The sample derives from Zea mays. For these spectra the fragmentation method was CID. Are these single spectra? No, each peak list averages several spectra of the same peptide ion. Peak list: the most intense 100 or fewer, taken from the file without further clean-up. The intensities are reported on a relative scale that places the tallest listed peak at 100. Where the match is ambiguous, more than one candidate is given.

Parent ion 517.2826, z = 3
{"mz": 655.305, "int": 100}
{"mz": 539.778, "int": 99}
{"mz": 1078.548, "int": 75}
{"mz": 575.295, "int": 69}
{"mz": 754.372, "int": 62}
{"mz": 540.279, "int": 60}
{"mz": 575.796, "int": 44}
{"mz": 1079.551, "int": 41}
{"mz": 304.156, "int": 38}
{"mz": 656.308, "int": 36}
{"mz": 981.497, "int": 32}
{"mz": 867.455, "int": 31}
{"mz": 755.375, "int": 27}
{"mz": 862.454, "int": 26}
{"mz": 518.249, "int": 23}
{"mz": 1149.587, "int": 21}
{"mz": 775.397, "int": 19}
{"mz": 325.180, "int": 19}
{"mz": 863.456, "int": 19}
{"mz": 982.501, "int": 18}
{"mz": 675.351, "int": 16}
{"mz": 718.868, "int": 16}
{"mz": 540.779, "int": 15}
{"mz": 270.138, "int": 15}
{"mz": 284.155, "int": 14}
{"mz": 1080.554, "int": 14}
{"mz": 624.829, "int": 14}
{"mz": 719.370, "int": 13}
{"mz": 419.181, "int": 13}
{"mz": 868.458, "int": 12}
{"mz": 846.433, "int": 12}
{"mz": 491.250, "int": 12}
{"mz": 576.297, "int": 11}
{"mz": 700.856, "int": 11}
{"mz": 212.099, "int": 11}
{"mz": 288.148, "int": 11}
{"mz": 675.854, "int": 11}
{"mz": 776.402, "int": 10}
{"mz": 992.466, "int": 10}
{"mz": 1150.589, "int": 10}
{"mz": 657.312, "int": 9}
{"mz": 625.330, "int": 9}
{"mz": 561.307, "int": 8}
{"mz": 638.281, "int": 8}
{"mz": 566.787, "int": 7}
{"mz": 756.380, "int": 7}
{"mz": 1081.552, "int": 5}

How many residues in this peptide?
14 amino acid residues.

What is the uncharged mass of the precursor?
It is 1548.826 Da, since (m/z − 1.00728) × 3 gives that value.

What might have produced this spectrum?
1. ISTVAPNLVHVDER: 99%

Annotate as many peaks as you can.
304.156  y2
419.181  y3
655.305  y5
754.372  y6
867.455  y7
981.497  y8
491.250  y8++
1078.548  y9
539.778  y9++
1149.587  y10
575.295  y10++
624.829  y11++
675.351  y12++
718.868  y13++
638.281  y5-NH3
566.787  y10-NH3++
284.155  b3-H2O
212.099  internal-PN
270.138  internal-STV-H2O
288.148  internal-STV
325.180  internal-PNL
561.307  internal-PNLVH
540.279  y9++ iso1
540.779  y9++ iso2
575.796  y10++ iso1
576.297  y10++ iso2
625.330  y11++ iso1
656.308  y5 iso1
657.312  y5 iso2
675.854  y12++ iso1
719.370  y13++ iso1
755.375  y6 iso1
756.380  y6 iso2
868.458  y7 iso1
982.501  y8 iso1
1079.551  y9 iso1
1080.554  y9 iso2
1081.552  y9 iso3
1150.589  y10 iso1

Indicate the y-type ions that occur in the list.
y2, y3, y5, y6, y7, y8, y9, y10, y11, y12 and y13.

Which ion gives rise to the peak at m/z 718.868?
At m/z 718.868 the ion is y13++, which denotes the last 13 residues (STVAPNLVHVDER), charge 2+.

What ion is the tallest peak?
m/z 655.305 represents y5, namely the last 5 residues (HVDER), charge 1+.